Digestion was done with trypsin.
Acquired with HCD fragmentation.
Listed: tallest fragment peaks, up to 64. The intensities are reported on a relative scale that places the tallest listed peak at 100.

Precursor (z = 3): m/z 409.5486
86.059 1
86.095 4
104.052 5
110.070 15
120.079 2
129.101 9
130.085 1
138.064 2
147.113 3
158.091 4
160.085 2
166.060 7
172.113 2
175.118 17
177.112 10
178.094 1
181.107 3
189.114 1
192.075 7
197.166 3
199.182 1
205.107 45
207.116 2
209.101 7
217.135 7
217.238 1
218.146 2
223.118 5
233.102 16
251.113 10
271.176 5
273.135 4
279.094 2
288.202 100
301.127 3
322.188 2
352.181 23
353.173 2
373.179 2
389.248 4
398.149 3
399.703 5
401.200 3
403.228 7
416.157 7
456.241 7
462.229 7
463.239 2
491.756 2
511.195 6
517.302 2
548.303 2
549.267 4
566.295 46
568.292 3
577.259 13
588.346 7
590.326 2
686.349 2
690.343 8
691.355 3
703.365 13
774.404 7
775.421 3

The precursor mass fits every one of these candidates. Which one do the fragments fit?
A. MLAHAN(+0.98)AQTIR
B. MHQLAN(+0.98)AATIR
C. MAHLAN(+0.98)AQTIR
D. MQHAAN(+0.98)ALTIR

MLAHAN(+0.98)AQTIR, option A. Matching the b and y ions to the spectrum gives 10 for A, 4 for B, 8 for C and 4 for D.

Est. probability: 99%
Interpreted peaks:
288.202,y(2)
175.118,y(1)
110.070,imm H
703.365,y(6)
774.404,y(7)
217.135,a(2)
456.241,y(8)++
588.346,y(5)
271.176,y(2)-NH3
104.052,imm M
389.248,y(3)
158.091,y(1)-NH3
86.095,imm L/I
322.188,internal-LAH
517.302,y(4)
491.756,y(9)++
548.303,y(10)++
686.349,y(6)-NH3